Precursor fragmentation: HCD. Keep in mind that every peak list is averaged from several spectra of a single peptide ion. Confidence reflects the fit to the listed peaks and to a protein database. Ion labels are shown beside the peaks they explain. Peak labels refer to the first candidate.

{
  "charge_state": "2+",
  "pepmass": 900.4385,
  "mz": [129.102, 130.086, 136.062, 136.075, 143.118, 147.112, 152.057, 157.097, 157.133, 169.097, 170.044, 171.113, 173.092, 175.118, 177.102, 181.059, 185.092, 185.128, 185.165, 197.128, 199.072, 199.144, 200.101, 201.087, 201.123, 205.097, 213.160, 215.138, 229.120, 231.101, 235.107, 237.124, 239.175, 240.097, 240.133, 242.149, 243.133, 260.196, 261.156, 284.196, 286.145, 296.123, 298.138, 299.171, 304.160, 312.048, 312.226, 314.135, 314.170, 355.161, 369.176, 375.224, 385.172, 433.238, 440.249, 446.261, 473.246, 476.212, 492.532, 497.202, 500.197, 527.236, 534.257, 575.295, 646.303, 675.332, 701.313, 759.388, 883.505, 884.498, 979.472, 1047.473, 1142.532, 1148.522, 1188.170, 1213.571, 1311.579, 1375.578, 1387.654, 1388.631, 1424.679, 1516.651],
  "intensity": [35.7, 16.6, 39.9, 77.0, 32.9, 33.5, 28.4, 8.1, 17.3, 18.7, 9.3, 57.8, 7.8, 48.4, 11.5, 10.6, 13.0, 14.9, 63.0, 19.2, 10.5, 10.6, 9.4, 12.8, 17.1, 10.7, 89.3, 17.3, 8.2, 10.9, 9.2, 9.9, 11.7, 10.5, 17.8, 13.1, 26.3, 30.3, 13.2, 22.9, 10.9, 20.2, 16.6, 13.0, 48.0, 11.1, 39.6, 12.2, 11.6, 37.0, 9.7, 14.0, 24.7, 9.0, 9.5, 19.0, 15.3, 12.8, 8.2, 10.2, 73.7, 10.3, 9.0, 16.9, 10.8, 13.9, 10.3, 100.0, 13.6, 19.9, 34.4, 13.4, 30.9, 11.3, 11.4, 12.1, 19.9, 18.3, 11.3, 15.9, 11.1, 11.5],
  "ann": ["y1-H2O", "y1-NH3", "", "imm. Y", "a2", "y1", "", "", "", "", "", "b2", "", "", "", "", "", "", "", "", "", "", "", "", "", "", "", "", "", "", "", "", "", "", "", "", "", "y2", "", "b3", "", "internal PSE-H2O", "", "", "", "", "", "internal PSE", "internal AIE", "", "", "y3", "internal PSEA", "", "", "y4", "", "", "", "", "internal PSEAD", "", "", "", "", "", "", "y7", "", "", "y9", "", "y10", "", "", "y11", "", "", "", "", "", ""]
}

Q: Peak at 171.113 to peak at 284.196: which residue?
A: The observed gap, 113.083, agrees with the residue mass of leucine or isoleucine (L/I), 113.084.

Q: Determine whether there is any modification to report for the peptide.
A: No, none.

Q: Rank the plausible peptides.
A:
  VAIESSAYGYPSEADIK [99%]

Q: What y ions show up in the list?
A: y1, y2, y3, y4, y7, y9, y10 and y11.

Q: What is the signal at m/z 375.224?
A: That peak, m/z 375.224, is y3: the last 3 residues (DIK), charge 1+.

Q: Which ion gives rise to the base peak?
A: It is y7 at m/z 759.388: the last 7 residues (PSEADIK), charge 1+.

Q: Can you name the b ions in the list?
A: b2 and b3.